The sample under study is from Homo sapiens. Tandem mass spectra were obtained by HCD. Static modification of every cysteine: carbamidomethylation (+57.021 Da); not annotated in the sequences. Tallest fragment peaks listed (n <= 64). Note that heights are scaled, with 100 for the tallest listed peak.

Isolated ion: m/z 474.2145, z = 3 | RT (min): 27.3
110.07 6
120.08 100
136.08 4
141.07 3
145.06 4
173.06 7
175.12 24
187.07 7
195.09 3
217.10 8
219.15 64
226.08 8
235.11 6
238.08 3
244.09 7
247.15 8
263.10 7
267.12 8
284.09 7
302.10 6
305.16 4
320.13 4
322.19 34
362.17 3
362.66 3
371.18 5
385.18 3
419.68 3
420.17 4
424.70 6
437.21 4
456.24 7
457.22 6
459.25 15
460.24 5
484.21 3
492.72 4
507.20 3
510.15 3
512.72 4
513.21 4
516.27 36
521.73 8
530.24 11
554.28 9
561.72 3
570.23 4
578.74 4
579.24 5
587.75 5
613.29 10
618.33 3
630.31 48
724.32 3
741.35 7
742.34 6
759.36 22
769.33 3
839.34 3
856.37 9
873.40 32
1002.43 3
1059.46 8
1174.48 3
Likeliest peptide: VFDGENENGHFR
Estimated confidence: near certain
Other possibilities: -
Modifications: none | Elemental formula: C61H85N19O21 | Error: +3.5 ppm | Matched intensity: 82% | Cleavages seen: 9 of 11 | From protein: Neuropilin-1 (NRP1, O14786) | Location: 89-100 | Species: Homo sapiens | Precursor neutral mass: 1419.622 Da | Order taken from the database: V1-F2, G4-E5
Peak annotations: 120.08 imm(F); 219.15 a2; 630.31 y5; 516.27 y4; 322.19 y2; 873.40 y7; 175.12 y1; 759.36 y6; 459.25 y3; 530.24 y9++; 613.29 y5-NH3; 856.37 y7-NH3; 226.08 int. EN-H2O; 247.15 b2; 1059.46 y9; 521.73 y9-NH3++; 263.10 int. FD; 173.06 int. DG; 244.09 int. EN; 741.35 y6-H2O; 284.09 int. DGE-H2O; 187.07 int. GE; 235.11 int. FD-CO; 110.07 imm(H); 302.10 int. DGE; 587.75 y10++; 579.24 y10-NH3++; 371.18 y6-H2O++; 145.06 int. DG-CO; 320.13 int. FDG; 492.72 y8-H2O++; 437.21 y7++; 578.74 y10-H2O++; 305.16 y2-NH3; 362.17 b3; 195.09 int. GH